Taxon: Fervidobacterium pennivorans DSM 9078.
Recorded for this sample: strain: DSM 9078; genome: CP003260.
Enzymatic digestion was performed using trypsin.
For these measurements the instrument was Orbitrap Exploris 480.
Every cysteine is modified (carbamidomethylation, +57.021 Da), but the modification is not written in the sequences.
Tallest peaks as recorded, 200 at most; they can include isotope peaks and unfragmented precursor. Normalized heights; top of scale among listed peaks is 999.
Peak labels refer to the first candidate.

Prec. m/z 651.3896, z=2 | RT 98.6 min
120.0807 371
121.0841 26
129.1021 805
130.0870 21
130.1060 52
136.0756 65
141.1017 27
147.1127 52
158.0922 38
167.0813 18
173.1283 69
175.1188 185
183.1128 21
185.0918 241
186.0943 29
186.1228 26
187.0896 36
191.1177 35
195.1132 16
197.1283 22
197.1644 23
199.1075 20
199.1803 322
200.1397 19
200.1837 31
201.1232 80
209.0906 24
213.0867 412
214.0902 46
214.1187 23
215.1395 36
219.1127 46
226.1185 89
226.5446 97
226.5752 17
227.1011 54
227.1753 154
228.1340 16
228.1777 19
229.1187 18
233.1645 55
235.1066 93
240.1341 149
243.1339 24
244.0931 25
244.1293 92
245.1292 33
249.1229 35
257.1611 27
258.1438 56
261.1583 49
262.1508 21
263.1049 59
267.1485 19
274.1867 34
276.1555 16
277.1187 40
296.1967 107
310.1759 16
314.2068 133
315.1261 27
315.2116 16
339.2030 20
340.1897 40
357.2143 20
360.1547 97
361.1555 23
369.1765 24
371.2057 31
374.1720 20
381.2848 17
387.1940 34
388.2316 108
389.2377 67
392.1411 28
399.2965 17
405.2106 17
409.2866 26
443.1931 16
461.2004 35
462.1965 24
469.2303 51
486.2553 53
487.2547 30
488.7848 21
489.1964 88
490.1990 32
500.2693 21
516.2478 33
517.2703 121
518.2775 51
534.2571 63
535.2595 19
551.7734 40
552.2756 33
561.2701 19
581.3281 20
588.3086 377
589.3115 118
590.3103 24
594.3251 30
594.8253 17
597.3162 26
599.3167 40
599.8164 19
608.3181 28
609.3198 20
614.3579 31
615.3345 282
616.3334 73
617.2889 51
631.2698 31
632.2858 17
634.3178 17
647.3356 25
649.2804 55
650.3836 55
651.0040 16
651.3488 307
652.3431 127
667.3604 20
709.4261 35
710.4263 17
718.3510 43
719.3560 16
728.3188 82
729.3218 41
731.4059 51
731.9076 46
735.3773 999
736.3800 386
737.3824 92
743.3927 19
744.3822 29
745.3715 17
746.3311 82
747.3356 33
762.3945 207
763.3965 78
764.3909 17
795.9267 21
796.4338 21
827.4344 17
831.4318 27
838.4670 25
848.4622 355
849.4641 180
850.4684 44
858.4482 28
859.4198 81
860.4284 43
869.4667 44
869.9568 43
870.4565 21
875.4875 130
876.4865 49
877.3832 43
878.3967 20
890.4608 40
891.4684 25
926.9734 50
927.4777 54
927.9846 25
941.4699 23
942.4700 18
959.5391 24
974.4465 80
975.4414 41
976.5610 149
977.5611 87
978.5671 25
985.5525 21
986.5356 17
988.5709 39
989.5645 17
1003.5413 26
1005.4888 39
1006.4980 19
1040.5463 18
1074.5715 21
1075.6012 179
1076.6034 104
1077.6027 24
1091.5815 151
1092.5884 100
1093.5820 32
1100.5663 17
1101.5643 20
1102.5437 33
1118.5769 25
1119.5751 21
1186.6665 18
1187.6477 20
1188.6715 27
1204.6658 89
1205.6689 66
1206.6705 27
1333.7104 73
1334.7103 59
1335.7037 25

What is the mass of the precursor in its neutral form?
1300.765 Da, from (m/z − 1.00728) × 2.

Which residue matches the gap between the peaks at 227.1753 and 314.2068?
A residue mass of 87.0320, that of serine (S), matches the observed gap of 87.0315.

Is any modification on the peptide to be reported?
No, none.

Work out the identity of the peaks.
129.1021,y1-H2O
120.0807,imm. F
199.1803,a2
615.3345,y5
1075.6012,y9
227.1753,b2
314.2068,b3
875.4875,y7
296.1967,b3-H2O
1076.6034,y9 iso1
616.3334,y5 iso1
258.1438,y2-H2O
130.1060,y1-H2O iso1
147.1127,y1
469.2303,internal-PELE
876.4865,y7 iso1
988.5709,y8
200.1837,a2 iso1
487.2547,internal-LFPE
121.0841,imm. F iso1
1077.6027,y9 iso2
500.2693,y4-H2O
130.0870,y1-NH3
374.1720,internal-FPE
228.1777,b2 iso1
745.3715,y6-NH3
276.1555,y2
315.2116,b3 iso1

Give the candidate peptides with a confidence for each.
LLSLLFPELEK (prob. 99%)
Looks chimeric with: MMVNAFAEVYK (2+), giving y2 310.1759, y5 609.3198, y7 827.4344, y8 941.4699, y9 1040.5463